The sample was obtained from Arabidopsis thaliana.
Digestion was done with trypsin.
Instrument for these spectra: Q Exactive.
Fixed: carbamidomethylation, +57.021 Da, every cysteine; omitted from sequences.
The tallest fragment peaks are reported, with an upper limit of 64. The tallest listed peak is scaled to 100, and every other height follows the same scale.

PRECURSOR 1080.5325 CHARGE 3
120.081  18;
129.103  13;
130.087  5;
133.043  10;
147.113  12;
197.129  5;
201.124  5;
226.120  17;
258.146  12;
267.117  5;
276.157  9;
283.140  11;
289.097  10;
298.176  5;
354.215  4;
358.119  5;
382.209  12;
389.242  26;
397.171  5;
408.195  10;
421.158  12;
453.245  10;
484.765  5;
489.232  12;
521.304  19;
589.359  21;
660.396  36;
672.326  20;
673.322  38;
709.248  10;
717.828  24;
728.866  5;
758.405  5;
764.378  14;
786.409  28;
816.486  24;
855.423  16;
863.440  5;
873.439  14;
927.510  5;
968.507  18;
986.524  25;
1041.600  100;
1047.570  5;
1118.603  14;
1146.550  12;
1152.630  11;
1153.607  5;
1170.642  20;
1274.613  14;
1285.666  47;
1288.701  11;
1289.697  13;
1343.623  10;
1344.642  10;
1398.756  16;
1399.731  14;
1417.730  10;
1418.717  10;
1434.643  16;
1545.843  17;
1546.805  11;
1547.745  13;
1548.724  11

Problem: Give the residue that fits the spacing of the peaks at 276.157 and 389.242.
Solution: The spacing comes out at 113.085. That corresponds to leucine or isoleucine (L/I), residue mass 113.084.

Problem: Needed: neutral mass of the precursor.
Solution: Result 3238.576 Da; calc: (m/z − 1.00728) × 3.

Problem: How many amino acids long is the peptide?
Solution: 28 amino acid residues.

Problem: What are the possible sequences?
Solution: LPSPDYLSICQCLM[+15.9949]FLDEPQGVASILEK (very high)

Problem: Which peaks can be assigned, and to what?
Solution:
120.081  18 imm F;
129.103  13 y1-H2O;
130.087  5 y1-NH3;
133.043  10 imm C(cam);
147.113  12 y1;
197.129  5 n/a;
201.124  5 int(LS);
226.120  17 int(PQ);
258.146  12 y2-H2O;
267.117  5 n/a;
276.157  9 y2;
283.140  11 int(PQG);
289.097  10 int(CQ);
298.176  5 b3;
354.215  4 n/a;
358.119  5 n/a;
382.209  12 int(PQGV);
389.242  26 y3;
397.171  5 int(PSPD);
408.195  10 int(LM[+15.9949]F);
421.158  12 int(CLM[+15.9949]);
453.245  10 int(PQGVA);
484.765  5 n/a;
489.232  12 n/a;
521.304  19 y10++;
589.359  21 y5;
660.396  36 y6;
672.326  20 n/a;
673.322  38 b6;
709.248  10 n/a;
717.828  24 n/a;
728.866  5 n/a;
758.405  5 n/a;
764.378  14 n/a;
786.409  28 b7;
816.486  24 y8;
855.423  16 b8-H2O;
863.440  5 n/a;
873.439  14 b8;
927.510  5 y9-NH3;
968.507  18 b9-H2O;
986.524  25 b9;
1041.600  100 y10;
1047.570  5 n/a;
1118.603  14 n/a;
1146.550  12 b10;
1152.630  11 y11-H2O;
1153.607  5 y11-NH3;
1170.642  20 y11;
1274.613  14 b11;
1285.666  47 y12;
1288.701  11 n/a;
1289.697  13 n/a;
1343.623  10 n/a;
1344.642  10 n/a;
1398.756  16 y13;
1399.731  14 n/a;
1417.730  10 n/a;
1418.717  10 n/a;
1434.643  16 b12;
1545.843  17 n/a;
1546.805  11 n/a;
1547.745  13 n/a;
1548.724  11 n/a

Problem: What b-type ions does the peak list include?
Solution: b3, b6, b7, b8, b9, b10, b11 and b12.